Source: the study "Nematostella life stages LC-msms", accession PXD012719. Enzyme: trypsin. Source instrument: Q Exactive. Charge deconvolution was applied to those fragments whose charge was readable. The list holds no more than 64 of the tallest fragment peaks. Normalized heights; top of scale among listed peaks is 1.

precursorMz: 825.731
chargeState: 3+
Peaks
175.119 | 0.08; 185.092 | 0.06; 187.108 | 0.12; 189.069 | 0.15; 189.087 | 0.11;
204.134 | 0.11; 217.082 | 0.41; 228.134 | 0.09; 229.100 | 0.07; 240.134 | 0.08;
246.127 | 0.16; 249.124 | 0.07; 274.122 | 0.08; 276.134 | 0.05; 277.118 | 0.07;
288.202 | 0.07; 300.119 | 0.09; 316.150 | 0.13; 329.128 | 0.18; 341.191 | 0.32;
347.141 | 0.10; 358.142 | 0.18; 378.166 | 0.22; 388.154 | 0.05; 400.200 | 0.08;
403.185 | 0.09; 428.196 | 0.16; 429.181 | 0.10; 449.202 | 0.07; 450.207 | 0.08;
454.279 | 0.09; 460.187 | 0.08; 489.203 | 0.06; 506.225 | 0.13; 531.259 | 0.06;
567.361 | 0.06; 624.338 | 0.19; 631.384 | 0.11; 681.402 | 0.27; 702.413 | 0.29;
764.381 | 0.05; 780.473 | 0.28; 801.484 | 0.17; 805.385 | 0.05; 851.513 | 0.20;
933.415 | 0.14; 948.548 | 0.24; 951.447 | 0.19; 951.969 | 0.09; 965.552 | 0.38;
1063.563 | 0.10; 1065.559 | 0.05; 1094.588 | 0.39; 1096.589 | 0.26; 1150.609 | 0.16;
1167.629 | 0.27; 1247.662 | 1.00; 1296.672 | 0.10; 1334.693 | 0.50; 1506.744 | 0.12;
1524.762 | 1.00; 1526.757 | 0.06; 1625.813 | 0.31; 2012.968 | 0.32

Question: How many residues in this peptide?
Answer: It has 23 residues.

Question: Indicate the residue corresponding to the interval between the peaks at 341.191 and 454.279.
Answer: The match is leucine or isoleucine (L/I): gap 113.088, residue mass 113.084.

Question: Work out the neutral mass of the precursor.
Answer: Neutral mass = 3 × (m/z − 1.00728) = 2474.171 Da.

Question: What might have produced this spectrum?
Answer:
1) GMGTVQFETPMEAMNAVNLLHGK (0.99)

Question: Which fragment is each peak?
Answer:
| m/z | ion |
|---|---|
| 187.108 | y(2)-NH3 |
| 189.069 | b(2) |
| 204.134 | y(2) |
| 228.134 | int VQ |
| 229.100 | int PM |
| 249.124 | int FE-CO |
| 276.134 | int QF |
| 277.118 | int FE |
| 329.128 | b(4)-H2O |
| 341.191 | y(3) |
| 347.141 | b(4) |
| 358.142 | int PME |
| 378.166 | int FET |
| 428.196 | b(5)-H2O |
| 429.181 | int PMEA |
| 454.279 | y(4) |
| 506.225 | int QFET |
| 567.361 | y(5) |
| 681.402 | y(6) |
| 780.473 | y(7) |
| 851.513 | y(8) |
| 933.415 | b(9)-H2O |
| 965.552 | y(9) |
| 1096.589 | y(10) |
| 1150.609 | y(11)-NH3 |
| 1167.629 | y(11) |
| 1296.672 | y(12) |
| 1506.744 | y(14)-H2O |
| 1524.762 | y(14) |
| 1625.813 | y(15) |
| 2012.968 | y(18)-NH3 |

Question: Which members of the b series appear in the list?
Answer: b2 and b4.

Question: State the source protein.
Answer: RRM domain-containing protein (NEMVEDRAFT_v1g240452, A7RSW7), residues 260 to 282.

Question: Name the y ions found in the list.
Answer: y2, y3, y4, y5, y6, y7, y8, y9, y10, y11, y12, y14 and y15.

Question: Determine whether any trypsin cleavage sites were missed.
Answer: No.